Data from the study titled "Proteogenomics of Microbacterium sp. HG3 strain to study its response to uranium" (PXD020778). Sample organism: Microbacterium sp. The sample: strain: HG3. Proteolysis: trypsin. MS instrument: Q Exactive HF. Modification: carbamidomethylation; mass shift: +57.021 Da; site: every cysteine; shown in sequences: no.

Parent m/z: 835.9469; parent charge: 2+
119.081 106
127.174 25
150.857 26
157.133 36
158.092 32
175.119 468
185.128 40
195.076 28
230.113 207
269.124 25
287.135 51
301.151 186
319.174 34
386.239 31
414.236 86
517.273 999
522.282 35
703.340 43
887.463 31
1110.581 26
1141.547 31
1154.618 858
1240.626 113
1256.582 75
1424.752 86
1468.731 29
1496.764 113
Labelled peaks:
* 157.13 = internal AI-CO
* 158.09 = y1-NH3
* 175.12 = y1
* 185.13 = internal AI
* 230.11 = b2
* 287.14 = y2-NH3
* 301.15 = b3
* 386.24 = a4
* 414.24 = b4
* 517.27 = y5
* 522.28 = y10++
* 703.34 = y7
* 887.46 = y9
* 1154.62 = b11
* 1240.63 = y12-NH3
* 1424.75 = y14-NH3
* 1496.76 = b15
Proposed peptide: TQAIVDRLAADGGVER
Posterior probability: 0.99
Modified residues: none | Chemical formula: C69H119N23O25 | Intensity explained: 89% | Order not fixed by the main ion series: T1-Q2, V5-D6, L8-A9, A10-D11, G12-E15